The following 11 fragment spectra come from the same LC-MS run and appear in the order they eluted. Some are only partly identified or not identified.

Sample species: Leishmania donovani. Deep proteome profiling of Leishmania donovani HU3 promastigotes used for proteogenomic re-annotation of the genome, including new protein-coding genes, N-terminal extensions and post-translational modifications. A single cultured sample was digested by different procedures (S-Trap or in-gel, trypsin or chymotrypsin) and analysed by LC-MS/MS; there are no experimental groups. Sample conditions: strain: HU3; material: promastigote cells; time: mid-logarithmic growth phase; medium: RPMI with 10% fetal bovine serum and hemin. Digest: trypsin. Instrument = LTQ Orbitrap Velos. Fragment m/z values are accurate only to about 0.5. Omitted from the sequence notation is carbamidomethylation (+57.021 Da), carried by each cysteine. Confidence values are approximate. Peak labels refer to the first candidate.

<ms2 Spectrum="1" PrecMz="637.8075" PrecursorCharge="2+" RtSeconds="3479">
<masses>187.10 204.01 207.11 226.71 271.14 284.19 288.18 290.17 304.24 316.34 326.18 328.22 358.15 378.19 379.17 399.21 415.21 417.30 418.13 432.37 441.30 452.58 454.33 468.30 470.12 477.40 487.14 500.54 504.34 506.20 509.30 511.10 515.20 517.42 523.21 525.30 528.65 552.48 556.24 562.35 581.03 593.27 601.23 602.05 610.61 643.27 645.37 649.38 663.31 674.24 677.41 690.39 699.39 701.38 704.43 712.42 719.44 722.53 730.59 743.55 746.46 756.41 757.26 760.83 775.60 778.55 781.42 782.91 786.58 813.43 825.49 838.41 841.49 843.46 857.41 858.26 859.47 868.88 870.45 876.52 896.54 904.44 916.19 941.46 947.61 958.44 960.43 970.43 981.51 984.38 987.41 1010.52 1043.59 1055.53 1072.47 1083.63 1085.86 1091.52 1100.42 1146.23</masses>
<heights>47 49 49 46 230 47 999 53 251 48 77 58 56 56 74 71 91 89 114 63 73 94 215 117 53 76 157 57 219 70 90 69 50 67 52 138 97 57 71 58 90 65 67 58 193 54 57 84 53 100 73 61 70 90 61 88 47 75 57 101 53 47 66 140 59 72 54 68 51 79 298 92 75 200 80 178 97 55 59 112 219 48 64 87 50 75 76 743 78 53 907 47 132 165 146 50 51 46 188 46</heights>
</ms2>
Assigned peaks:
| m/z | ion |
|---|---|
| 288.18 | y(2) +LR |
| 417.30 | y(3) +E |
| 825.49 | y(7) |
| 896.54 | y(8) +A |
| 1043.59 | y(9) +F |
| 379.17 | b(3) +CAF |
| 858.26 | b(8) |
| 987.41 | b(9) +E |
| 1100.42 | b(10) +L |
| 271.14 | y(2)-NH3 |
| 399.21 | y(3)-H2O |
| 204.01 | a(2) |
| 1072.47 | a(10) |
Best match: CAFAHGAE(me)ELR
Est. probability: 0.40

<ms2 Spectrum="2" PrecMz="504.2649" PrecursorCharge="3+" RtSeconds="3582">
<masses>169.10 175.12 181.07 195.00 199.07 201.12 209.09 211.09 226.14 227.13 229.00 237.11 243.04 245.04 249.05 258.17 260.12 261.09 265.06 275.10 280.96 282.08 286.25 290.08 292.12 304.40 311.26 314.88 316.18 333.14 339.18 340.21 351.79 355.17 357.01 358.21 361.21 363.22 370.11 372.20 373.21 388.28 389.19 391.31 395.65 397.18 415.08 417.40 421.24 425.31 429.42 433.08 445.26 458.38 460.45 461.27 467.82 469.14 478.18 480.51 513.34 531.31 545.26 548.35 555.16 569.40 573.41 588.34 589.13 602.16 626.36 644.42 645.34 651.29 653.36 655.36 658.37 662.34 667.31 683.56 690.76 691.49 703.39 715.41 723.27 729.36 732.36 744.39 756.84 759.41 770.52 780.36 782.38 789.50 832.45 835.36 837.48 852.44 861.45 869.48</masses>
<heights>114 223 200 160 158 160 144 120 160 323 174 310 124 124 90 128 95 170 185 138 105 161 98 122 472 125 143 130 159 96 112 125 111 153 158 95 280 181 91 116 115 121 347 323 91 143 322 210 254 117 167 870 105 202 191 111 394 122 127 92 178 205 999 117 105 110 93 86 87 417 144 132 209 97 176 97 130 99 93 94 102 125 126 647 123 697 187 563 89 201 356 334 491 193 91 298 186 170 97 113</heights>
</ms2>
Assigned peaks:
| m/z | ion |
|---|---|
| 175.12 | y(1) +R |
| 391.31 | y(3) +SE |
| 729.36 | y(6) +PQL |
| 429.42 | y(7)^2 +K |
| 513.34 | y(9)^2 +PA |
| 229.00 | b(2) +MP |
| 782.38 | b(7) |
| 201.12 | a(2) |
Best match: MPQEPAKPQLSER
Est. probability: 0.90
Molecular formula: C64H107N19O21S | Monoisotopic mass: 1509.7610 Da

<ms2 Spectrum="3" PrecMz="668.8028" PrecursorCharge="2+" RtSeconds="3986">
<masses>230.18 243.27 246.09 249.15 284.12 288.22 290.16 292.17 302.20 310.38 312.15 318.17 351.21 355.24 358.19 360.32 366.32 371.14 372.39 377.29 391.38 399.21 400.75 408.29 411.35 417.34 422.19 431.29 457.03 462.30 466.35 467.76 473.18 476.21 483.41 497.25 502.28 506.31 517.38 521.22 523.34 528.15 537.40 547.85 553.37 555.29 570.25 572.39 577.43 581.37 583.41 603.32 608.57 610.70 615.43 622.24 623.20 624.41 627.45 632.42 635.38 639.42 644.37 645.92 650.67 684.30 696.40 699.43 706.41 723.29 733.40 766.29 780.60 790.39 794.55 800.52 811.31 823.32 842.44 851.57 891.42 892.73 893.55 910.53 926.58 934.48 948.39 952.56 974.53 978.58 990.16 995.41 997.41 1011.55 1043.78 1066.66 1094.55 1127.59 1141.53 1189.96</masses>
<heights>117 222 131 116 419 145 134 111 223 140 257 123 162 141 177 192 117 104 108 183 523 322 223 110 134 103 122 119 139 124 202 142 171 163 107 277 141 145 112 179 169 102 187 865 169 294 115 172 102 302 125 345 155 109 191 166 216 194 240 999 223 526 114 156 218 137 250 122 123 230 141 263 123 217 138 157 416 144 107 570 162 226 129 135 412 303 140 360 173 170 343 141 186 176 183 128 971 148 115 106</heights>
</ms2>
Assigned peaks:
| m/z | ion |
|---|---|
| 639.42 | y(5) |
| 696.40 | y(6) +G |
| 811.31 | y(7) +D |
| 926.58 | y(8) +D |
| 997.41 | y(9) +A |
| 1094.55 | y(10) +P |
| 547.85 | y(10)^2 |
| 243.27 | b(2) +EL |
| 411.35 | b(4) +PA |
| 823.32 | b(8)-H2O |
| 312.15 | a(3) |
Best match: ELPADDGE(me)GYEK
Est. probability: 0.70
Also possible: ELPADDGEGYE(me)K (0.20)
The fragments leave the site open.

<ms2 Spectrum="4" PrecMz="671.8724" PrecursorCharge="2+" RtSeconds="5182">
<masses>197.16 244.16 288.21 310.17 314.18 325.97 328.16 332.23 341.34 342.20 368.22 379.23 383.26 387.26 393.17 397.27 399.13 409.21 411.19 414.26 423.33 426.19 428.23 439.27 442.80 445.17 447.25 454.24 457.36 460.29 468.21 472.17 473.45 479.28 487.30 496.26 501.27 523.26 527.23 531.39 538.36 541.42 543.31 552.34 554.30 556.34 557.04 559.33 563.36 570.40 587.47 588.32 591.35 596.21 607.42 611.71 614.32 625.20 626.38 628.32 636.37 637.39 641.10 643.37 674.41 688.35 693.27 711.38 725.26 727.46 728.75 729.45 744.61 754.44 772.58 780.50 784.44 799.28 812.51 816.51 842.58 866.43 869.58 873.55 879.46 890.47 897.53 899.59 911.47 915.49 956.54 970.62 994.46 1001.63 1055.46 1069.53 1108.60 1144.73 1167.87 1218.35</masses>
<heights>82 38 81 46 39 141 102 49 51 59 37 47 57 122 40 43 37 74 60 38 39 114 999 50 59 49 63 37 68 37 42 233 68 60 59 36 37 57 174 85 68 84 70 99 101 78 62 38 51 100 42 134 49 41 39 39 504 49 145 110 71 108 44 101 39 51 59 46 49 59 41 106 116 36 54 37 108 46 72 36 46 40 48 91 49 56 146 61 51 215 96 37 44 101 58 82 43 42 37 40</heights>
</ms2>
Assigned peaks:
| m/z | ion |
|---|---|
| 428.23 | y(4) |
| 527.23 | y(5) +V |
| 614.32 | y(6) +S |
| 727.46 | y(7) +I |
| 842.58 | y(8) +N(deam) |
| 899.59 | y(9) +G |
| 956.54 | y(10) +G |
| 387.26 | b(4) |
| 501.27 | b(6) +GG |
| 729.45 | b(8) +N(deam)I |
| 816.51 | b(9) +S |
| 915.49 | b(10) +V |
| 314.18 | y(3)-NH3 |
| 426.19 | b(5)-H2O |
| 711.38 | b(8)-H2O |
| 897.53 | b(10)-H2O |
| 994.46 | b(11)-H2O |
| 588.32 | a(7) |
Best match: VVSTGGN(deam)ISVPVGR
Est. probability: 0.98
Molecular formula: C57H99N17O20 | Monoisotopic mass: 1341.7252 Da

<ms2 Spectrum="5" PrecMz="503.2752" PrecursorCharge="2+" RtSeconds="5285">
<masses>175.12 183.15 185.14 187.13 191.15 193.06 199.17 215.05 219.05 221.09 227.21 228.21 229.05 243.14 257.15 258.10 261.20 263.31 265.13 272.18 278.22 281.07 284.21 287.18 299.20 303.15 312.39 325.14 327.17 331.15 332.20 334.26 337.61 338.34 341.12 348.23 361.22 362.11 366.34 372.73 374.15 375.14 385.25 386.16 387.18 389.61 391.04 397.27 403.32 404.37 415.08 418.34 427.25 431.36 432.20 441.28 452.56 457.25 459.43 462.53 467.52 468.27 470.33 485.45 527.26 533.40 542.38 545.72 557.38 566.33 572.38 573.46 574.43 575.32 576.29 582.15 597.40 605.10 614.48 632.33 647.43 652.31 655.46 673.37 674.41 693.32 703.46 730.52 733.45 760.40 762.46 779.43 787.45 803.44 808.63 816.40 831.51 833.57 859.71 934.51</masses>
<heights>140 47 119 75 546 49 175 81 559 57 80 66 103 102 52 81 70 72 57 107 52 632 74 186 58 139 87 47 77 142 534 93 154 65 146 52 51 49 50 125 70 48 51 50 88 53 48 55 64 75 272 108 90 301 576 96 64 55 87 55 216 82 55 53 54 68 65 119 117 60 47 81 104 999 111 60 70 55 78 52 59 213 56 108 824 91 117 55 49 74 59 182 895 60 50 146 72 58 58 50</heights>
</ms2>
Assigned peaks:
| m/z | ion |
|---|---|
| 175.12 | y(1) +R |
| 303.15 | y(2) +Q |
| 432.20 | y(3) +E |
| 575.32 | y(4) +E(me) |
| 674.41 | y(5) +V |
| 787.45 | y(6) +L |
| 934.51 | y(7) +F |
| 219.05 | b(2) +AF |
| 332.20 | b(3) +L |
| 431.36 | b(4) +V |
| 574.43 | b(5) +E(me) |
| 703.46 | b(6) +E |
| 831.51 | b(7) +Q |
| 191.15 | a(2) |
| 403.32 | a(4) |
| 803.44 | a(7) |
| 576.29 | y(4) iso1 |
Best match: AFLVE(me)EQR
Est. probability: 0.90
Molecular formula: C45H72N12O14 | Monoisotopic mass: 1004.5291 Da

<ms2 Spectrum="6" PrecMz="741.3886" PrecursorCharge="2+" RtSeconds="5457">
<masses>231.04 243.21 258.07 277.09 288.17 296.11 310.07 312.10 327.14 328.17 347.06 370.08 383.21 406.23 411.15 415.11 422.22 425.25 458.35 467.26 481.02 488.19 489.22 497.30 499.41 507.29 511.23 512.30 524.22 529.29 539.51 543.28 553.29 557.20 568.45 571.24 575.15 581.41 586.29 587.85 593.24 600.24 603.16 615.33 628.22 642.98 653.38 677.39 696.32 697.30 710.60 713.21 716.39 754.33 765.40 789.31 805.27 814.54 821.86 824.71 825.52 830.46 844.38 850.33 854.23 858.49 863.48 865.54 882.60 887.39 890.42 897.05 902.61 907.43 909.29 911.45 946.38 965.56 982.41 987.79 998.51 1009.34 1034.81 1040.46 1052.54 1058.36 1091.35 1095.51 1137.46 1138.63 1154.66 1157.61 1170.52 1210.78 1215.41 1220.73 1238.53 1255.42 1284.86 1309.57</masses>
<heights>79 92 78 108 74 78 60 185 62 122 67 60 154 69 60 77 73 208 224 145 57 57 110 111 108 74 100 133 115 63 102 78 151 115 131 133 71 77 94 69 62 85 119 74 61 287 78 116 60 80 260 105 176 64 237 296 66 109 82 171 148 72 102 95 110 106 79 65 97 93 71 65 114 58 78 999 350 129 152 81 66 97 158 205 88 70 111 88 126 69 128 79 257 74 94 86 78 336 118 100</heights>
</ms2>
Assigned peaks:
| m/z | ion |
|---|---|
| 312.10 | y(3) +GVH |
| 524.22 | y(5) +VL |
| 653.38 | y(6) +E |
| 710.60 | y(7) +G |
| 911.45 | y(9) +SN |
| 1040.46 | y(10) +E |
| 1154.66 | y(11) +N |
| 1255.42 | y(12) +T |
| 328.17 | b(3) +IIT |
| 571.24 | b(5) +NE |
| 1170.52 | b(11) |
| 1137.46 | y(11)-NH3 |
| 1238.53 | y(12)-NH3 |
| 310.07 | b(3)-H2O |
| 553.29 | b(5)-H2O |
| 754.33 | b(7)-H2O |
| 1309.57 | b(13)-NH3 |
| 543.28 | a(5) |
| 425.25 | y(4) or b(4)-NH3 |
| 1138.63 | y(11)-NH3 iso1 |
Best match: IITNESNGEVLGVH
Est. probability: 0.99
Molecular formula: C63H104N18O23 | Monoisotopic mass: 1480.7522 Da | Peptide ends: one end was not made by the enzyme

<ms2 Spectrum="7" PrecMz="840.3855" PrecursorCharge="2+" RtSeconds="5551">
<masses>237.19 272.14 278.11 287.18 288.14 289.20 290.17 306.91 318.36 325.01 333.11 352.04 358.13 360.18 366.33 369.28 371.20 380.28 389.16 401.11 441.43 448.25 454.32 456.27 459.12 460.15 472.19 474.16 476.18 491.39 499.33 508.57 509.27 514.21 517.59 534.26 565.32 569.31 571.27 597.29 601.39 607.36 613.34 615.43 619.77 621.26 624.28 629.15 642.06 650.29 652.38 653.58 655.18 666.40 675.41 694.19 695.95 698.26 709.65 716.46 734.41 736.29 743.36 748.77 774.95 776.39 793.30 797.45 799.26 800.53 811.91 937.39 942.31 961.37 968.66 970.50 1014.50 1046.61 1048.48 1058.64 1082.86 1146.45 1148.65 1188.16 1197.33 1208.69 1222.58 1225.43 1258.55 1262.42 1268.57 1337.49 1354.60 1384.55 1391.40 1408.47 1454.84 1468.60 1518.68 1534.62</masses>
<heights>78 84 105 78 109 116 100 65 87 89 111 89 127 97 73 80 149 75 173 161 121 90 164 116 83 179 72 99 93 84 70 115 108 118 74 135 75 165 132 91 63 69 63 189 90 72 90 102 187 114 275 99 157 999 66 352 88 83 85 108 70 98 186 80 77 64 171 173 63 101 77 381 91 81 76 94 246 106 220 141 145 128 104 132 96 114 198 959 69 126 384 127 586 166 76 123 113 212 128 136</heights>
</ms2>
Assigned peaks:
| m/z | ion |
|---|---|
| 290.17 | y(2) +E(me)K |
| 534.26 | y(4) +DE |
| 694.19 | y(5) +C |
| 793.30 | y(6) +V |
| 937.39 | y(8) +GS |
| 1225.43 | y(10) +CQ |
| 613.34 | y(10)^2 |
| 1354.60 | y(11) +E |
| 734.41 | y(12)^2 +L |
| 615.43 | b(5) |
| 743.36 | b(6) +Q |
| 800.53 | b(7) +G |
| 1146.45 | b(10) +SVC |
| 272.14 | y(2)-H2O |
| 776.39 | y(6)-NH3 |
| 1337.49 | y(11)-NH3 |
| 597.29 | b(5)-H2O |
Best match: VLLECQGSVCDEE(me)K
Est. probability: 0.80
Also possible: VLLECQGSVCDE(me)EK (0.10)
The fragments leave the site open.

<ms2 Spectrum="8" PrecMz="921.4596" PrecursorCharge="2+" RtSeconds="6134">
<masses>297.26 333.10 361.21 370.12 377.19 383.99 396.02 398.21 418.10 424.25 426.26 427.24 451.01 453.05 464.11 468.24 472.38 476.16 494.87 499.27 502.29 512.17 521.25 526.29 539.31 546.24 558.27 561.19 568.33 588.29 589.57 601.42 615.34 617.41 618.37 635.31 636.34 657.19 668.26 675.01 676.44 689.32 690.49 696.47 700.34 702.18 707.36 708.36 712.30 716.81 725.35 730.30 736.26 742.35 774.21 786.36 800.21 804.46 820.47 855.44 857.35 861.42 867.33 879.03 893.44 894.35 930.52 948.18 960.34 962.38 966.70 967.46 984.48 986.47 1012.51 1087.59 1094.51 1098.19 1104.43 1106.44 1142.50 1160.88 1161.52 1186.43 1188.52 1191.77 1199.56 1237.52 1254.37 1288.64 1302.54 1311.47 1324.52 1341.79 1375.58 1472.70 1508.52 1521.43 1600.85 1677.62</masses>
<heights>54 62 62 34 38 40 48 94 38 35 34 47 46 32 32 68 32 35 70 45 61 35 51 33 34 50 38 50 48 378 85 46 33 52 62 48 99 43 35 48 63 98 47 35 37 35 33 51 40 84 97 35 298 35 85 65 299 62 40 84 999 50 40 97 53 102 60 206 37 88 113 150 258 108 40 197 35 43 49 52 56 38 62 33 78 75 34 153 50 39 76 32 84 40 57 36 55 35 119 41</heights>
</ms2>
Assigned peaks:
| m/z | ion |
|---|---|
| 333.10 | y(2) +WK |
| 588.29 | y(5) +PSA |
| 689.32 | y(6) +T |
| 857.35 | y(8) +PA |
| 986.47 | y(9) +E |
| 1087.59 | y(10) +T |
| 1188.52 | y(11) +T |
| 1302.54 | y(12) +N |
| 800.21 | y(15)^2 +PQA |
| 468.24 | b(4) |
| 539.31 | b(5) +A |
| 855.44 | b(8) +NTT |
| 984.48 | b(9) +E |
| 521.25 | b(5)-H2O |
| 635.31 | b(6)-H2O |
| 636.34 | b(6)-NH3 |
| 736.26 | b(7)-H2O |
| 967.46 | b(9)-NH3 |
| 690.49 | y(6) iso1 |
Best match: ELPQANTTEPATPSAWK at M+1
Est. probability: 0.99
Molecular formula: C81H125N21O28 | Monoisotopic mass: 1839.9003 Da

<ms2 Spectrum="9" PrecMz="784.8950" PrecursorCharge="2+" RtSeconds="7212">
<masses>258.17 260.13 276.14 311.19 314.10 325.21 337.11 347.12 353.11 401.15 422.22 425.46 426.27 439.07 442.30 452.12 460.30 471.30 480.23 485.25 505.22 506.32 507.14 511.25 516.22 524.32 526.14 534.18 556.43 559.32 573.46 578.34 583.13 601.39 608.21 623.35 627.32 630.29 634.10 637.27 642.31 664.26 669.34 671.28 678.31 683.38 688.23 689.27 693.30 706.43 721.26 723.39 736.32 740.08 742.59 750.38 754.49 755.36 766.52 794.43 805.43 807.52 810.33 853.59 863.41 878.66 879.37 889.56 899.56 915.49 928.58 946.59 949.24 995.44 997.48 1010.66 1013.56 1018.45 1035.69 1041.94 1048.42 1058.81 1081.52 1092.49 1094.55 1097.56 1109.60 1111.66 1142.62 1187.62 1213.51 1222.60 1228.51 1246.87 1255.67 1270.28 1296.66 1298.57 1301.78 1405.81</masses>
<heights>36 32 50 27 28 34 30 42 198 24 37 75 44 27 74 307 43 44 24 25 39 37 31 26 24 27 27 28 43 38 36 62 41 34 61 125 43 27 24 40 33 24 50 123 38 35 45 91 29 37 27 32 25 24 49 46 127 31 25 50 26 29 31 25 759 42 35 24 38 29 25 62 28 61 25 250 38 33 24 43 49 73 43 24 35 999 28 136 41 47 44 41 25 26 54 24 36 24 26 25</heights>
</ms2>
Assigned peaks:
| m/z | ion |
|---|---|
| 347.12 | y(3) +TAR |
| 460.30 | y(4) +L |
| 623.35 | y(5) +Y |
| 766.52 | y(6) +E(me) |
| 863.41 | y(7) +P |
| 1010.66 | y(8) +F |
| 1111.66 | y(9) +T |
| 1296.66 | y(11) +GQ |
| 559.32 | b(6) |
| 706.43 | b(7) +F |
| 946.59 | b(9) +PE(me) |
| 1109.60 | b(10) +Y |
| 442.30 | y(4)-H2O |
| 689.27 | b(7)-NH3 |
| 928.58 | b(9)-H2O |
| 1092.49 | b(10)-NH3 |
Best match: ASNGQTFPE(me)YLTAR
Est. probability: 0.90
Molecular formula: C69H105N19O23 | Monoisotopic mass: 1567.7631 Da

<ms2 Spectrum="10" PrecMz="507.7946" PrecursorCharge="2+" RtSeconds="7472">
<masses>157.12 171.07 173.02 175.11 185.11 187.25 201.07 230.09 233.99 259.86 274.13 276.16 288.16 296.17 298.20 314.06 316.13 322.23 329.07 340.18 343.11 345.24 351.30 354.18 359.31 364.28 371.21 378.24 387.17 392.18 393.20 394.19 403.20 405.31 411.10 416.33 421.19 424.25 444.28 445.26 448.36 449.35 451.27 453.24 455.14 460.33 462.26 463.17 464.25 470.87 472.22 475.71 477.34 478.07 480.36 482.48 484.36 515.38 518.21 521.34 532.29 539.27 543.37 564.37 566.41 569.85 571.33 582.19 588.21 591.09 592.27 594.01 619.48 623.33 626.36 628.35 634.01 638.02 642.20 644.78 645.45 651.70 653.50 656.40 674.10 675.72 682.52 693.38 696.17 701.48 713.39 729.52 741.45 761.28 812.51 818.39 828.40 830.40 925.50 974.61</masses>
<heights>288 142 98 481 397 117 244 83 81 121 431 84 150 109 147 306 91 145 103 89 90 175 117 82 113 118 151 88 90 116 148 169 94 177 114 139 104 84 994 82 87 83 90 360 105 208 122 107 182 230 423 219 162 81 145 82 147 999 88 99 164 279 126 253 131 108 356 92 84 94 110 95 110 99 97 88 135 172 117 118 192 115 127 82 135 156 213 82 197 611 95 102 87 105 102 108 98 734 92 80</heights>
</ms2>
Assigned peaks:
| m/z | ion |
|---|---|
| 175.11 | y(1) +R |
| 274.13 | y(2) +V |
| 387.17 | y(3) +L |
| 444.28 | y(4) +G |
| 515.38 | y(5) +A |
| 701.48 | y(6) +W |
| 830.40 | y(7) +Q(deam) |
| 185.11 | b(2) +LA |
| 314.06 | b(3) +Q(deam) |
| 571.33 | b(5) +WA |
| 628.35 | b(6) +G |
| 741.45 | b(7) +L |
| 296.17 | b(3)-H2O |
| 157.12 | a(2) or y(1)-H2O |
| 445.26 | y(4) iso1 |
Best match: LAQ(deam)WAGLVR
Est. probability: 0.99
Molecular formula: C47H75N13O12 | Monoisotopic mass: 1013.5658 Da | Taxon: Leishmania donovani

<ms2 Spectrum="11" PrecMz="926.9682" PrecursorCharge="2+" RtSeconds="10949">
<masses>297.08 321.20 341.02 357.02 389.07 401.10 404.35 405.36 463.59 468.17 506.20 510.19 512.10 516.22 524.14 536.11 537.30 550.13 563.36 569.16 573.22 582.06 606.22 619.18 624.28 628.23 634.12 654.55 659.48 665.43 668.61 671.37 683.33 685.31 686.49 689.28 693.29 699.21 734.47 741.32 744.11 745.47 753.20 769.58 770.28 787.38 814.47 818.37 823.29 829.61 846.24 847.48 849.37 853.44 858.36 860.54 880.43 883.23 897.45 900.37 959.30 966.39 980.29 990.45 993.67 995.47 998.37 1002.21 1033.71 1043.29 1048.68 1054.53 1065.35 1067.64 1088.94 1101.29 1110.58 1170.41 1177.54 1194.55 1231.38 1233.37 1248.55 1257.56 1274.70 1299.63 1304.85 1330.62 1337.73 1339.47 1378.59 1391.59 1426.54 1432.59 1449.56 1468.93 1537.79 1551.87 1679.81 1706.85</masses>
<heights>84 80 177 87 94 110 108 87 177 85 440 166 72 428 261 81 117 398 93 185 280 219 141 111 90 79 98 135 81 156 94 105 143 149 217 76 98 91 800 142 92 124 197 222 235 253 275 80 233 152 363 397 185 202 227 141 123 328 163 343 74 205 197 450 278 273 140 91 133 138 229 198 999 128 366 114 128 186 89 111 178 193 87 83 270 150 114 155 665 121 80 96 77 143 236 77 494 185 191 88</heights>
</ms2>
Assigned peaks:
| m/z | ion |
|---|---|
| 404.35 | y(4) |
| 606.22 | y(6) +MA |
| 734.47 | y(7) +Q |
| 847.48 | y(8) +I |
| 1065.35 | y(10) +AF |
| 1194.55 | y(11) +E |
| 1337.73 | y(12) +E(me) |
| 516.22 | b(5) |
| 659.48 | b(6) +E(me) |
| 1378.59 | b(12) |
| 1449.56 | b(13) +A |
| 1706.85 | b(16) +SGI |
| 770.28 | b(7)-H2O |
| 1432.59 | b(13)-NH3 |
Best match: NSTNVE(me)EAFIQMASGIK
Est. probability: 0.85
Molecular formula: C79H129N21O28S | Monoisotopic mass: 1851.9037 Da